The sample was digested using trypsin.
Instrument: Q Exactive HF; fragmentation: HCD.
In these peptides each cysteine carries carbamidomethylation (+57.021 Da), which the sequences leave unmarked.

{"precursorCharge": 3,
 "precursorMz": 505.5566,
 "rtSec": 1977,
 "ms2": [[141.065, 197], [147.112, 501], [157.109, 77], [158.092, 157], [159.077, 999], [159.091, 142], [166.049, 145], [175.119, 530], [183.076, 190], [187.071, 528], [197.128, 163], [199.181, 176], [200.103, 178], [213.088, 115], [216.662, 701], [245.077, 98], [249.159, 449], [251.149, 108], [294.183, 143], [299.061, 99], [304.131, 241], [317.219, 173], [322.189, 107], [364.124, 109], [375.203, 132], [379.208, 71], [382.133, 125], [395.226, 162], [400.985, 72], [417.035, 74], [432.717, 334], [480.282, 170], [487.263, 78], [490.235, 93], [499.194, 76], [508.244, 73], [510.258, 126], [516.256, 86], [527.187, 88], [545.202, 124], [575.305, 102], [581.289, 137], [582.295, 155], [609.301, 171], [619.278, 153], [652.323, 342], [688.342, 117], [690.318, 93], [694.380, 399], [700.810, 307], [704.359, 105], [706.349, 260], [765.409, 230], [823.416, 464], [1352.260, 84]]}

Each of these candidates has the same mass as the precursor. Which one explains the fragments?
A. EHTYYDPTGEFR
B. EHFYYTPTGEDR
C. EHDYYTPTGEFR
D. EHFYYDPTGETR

Choice C, EHDYYTPTGEFR.

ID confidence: firm, 98%
Assigned peaks:
157.109: y1-18
158.092: y1-17
175.119: y1
322.189: y2
364.124: b3-18
382.133: b3
490.235: y4-18
508.244: y4
527.187: b4-18
545.202: b4
609.301: y5
688.342: y6-18
706.349: y6
Likely interfering peptide: DAEDVYGLK/2 at m/z 505.25, with y1 147.112, b2 187.071, y3 317.219, y4 480.282, y6 694.380, y7 823.416